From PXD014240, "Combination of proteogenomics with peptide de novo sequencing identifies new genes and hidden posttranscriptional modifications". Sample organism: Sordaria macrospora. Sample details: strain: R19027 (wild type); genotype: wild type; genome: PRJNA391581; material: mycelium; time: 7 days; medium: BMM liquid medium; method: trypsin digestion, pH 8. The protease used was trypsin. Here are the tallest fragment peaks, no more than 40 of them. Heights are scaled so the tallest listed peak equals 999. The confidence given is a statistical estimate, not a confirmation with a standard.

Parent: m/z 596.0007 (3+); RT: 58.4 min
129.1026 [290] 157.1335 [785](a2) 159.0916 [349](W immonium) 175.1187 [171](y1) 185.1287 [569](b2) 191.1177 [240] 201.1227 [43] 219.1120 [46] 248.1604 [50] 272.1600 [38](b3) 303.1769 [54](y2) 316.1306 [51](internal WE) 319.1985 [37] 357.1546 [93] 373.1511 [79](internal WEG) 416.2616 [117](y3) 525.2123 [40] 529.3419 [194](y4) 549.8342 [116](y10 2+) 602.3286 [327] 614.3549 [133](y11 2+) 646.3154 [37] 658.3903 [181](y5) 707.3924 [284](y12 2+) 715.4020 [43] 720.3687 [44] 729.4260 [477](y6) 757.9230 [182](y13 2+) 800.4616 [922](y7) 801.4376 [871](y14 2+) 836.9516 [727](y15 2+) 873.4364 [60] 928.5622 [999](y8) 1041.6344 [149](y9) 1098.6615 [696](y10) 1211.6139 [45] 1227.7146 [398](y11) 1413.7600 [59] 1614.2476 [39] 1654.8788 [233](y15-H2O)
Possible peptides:
1) IASTWEGIKAAEILQR (prob. 99%)
Chemical formula: C80H132N22O24; Calculated monoisotopic mass: 1784.9785 Da; Precursor error: +1.0 ppm; Matched intensity: 85%; Protein match: Transaldolase (SMACR_05032, A0A8S9A325); Protein positions: 134-149; Taxon: Sordaria macrospora; Residues the ladder does not order: none